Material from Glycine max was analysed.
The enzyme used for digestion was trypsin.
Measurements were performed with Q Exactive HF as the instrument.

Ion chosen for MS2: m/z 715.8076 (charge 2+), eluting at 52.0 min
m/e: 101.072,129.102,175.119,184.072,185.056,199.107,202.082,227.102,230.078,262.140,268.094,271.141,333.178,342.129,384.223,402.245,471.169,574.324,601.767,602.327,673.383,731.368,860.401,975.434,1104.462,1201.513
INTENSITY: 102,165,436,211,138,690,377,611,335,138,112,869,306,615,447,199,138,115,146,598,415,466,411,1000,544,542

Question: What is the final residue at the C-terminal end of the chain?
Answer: R = arginine.

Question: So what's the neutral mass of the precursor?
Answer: The value is 1429.601 Da, the product of (m/z − 1.00728) and 2.

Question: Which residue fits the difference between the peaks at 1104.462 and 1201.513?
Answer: They sit 97.051 apart, and that matches proline (P) (residue mass 97.053).

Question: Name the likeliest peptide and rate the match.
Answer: NDPEDEEAENIR [99%]

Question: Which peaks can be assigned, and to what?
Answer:
| m/z | ion |
|---|---|
| 175.119 | y1 |
| 402.245 | y3 |
| 602.327 | y5 |
| 731.368 | y6 |
| 860.401 | y7 |
| 975.434 | y8 |
| 1104.462 | y9 |
| 1201.513 | y10 |
| 230.078 | b2 |
| 202.082 | a2 |
| 199.107 | internal PE-CO |
| 227.102 | internal PE |
| 342.129 | internal DPE |
| 471.169 | internal PEDE |